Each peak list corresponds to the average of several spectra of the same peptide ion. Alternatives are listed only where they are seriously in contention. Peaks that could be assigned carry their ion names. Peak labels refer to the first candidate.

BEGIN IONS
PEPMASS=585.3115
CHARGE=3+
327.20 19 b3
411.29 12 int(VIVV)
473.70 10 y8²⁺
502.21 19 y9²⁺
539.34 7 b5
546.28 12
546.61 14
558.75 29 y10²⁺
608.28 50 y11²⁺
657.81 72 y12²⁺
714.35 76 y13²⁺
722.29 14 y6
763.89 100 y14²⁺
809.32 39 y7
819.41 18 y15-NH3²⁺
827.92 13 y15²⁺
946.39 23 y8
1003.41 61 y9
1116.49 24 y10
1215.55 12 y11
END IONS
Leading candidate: VQVIVVIGHSC(cam)C(cam)GGIR
Confidence: secure, 99%
Alternative assignments: nothing close
Molecular formula: C74H128N24O21S2

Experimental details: The sample is from Zea mays. Fragmentation used: CID.